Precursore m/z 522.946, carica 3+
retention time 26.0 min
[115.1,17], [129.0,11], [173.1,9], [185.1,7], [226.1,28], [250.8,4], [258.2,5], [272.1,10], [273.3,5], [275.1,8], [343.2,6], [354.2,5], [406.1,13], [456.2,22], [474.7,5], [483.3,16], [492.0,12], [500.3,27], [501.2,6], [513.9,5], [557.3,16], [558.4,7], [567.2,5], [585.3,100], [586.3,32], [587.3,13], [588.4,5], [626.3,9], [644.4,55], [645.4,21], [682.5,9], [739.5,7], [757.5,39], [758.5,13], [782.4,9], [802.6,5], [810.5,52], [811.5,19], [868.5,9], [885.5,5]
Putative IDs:
- RGELEPQLGSPQQK: 99%
Molecular formula: C66H111N21O23 | Calculated monoisotopic mass: 1565.8162 Da | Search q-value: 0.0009 | Protein: von Willebrand factor A domain-containing protein 8 (VWA8, A3KMH1) | Residues: 1698-1711 | Protein's organism: Homo sapiens
Ions assigned:
| m/z | ion |
|---|---|
| 585.3 | b5 |
| 644.4 | y6 |
| 810.5 | b7 |
| 757.5 | y7 |
| 586.3 | b5 M+1 |
| 500.3 | y4 |
| 456.2 | b4 |
| 645.4 | y6 M+1 |
| 811.5 | b7 M+1 |
| 557.3 | a5 |
| 758.5 | y7 M+1 |
| 406.1 | b7^2 |
| 587.3 | y5 |
| 492.0 | y9^2 |
| 868.5 | y8-NH3 |
| 682.5 | b6 |
| 626.3 | y6-H2O |
| 275.1 | y2 |
| 343.2 | b3 |
| 501.2 | y4 M+1 |
| 588.4 | y5 M+1 |
| 258.2 | y2-NH3 |
| 885.5 | y8 |
| 567.2 | b5-H2O |
| 250.8 | y4^2 |

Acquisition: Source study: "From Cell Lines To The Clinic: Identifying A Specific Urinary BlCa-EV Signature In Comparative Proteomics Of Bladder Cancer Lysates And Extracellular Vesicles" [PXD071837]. This one is from Homo sapiens. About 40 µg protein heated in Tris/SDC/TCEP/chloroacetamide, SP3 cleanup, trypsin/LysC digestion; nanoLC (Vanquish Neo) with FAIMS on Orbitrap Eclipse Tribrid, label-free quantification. Digestion protease: trypsin. Run on Orbitrap Eclipse, fragmented with HCD. The fragment scans are low resolution (about ±0.5 m/z).